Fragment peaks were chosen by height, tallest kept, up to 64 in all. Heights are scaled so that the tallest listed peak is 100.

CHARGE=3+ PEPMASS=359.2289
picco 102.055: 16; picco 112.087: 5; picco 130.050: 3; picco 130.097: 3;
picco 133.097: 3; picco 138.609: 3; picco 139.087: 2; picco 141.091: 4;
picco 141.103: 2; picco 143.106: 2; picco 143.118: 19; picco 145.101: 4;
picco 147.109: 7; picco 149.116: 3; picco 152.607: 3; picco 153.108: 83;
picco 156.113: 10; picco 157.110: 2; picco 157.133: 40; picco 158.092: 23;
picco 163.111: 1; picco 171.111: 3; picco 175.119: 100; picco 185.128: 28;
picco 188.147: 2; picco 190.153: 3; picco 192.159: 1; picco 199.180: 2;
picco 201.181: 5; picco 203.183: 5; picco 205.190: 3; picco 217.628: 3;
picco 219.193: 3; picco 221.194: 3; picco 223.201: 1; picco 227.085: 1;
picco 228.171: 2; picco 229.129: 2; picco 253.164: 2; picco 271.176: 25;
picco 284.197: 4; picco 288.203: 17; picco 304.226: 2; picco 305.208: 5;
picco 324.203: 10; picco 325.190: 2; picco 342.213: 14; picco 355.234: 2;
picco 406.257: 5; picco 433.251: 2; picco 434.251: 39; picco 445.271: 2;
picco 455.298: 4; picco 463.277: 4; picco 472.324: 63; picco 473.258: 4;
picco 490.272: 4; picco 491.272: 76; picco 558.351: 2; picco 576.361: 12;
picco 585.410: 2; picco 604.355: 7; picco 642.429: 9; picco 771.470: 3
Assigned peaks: 175.119 y1 | 288.203 y2 | 472.324 y4 | 585.410 y5 | 642.429 y6 | 434.251 b1 | 491.272 b2 | 604.355 b3 | 158.092 y1-NH3 | 271.176 y2-NH3 | 342.213 y3-NH3 | 455.298 y4-NH3 | 473.258 b2-H2O | 406.257 a1 | 463.277 a2 | 576.361 a3 | 143.118 int. GI-CO | 157.133 int. IA-CO | 171.111 int. GI | 185.128 int. IA | 284.197 int. GII | 355.234 int. GIIA | 102.055 immonium E | 112.087 immonium R-NH3
Best hit: (+304.21)-EGIIALR
Confidence in the match: 90%
Modified residues: an iTRAQ 8-plex tag on the N-terminus
Elemental formula: C41[13C]7H86N13[15N]O13
Intensity explained: 72%
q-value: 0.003
Observed mass: 1074.665 Da
Residues whose order the peaks leave open: I4-A5

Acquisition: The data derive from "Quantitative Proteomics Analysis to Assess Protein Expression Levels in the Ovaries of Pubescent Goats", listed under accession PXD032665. The sample was prepared from Capra hircus. Recorded for this sample: strain: Anhui white goat; material: ovary; itraq mix: prepubertal and pubertal ovaries. Digestion: trypsin. Measured on Q Exactive HF.